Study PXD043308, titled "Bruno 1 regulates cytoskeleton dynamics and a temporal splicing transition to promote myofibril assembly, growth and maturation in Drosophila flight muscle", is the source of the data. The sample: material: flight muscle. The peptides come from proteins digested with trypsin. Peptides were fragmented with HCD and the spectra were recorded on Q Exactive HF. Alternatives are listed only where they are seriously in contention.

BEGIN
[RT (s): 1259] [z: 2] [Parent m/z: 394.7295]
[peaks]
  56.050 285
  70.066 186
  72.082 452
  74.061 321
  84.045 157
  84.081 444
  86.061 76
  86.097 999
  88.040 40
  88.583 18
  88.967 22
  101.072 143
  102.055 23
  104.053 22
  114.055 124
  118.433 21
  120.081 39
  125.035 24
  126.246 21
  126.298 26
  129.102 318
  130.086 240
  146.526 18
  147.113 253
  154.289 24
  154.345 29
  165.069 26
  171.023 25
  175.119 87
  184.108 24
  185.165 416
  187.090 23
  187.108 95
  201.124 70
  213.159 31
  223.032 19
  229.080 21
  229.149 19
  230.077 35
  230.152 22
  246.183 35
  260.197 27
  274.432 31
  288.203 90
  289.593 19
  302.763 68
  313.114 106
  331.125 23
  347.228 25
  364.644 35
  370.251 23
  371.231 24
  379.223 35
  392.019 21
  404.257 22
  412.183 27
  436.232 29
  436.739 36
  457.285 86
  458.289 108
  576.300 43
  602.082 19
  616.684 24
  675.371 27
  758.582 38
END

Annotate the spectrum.
y1 +K at 147.113; y2 +V at 246.183; y3 +T at 347.228; y5 +ND at 576.300; y6 +V at 675.371; b2 +LV at 213.159; y1-H2O at 129.102; y1-NH3 at 130.086; a2 at 185.165; internal TV at 201.124; internal ND at 230.077; internal NDT-H2O at 313.114; internal NDT at 331.125; immonium V at 72.082; immonium T at 74.061; immonium K-NH3 at 84.081; immonium L/I at 86.097; immonium D at 88.040

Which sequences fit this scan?
LVNDTVK
How sure: fairly confident, 90%
Other possibilities: nothing close

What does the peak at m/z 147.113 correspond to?
The ion y1 accounts for m/z 147.113: the last residue (K), charge 1+.

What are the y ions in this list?
y1, y2, y3, y5 and y6.

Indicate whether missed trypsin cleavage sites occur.
Missed sites: 0.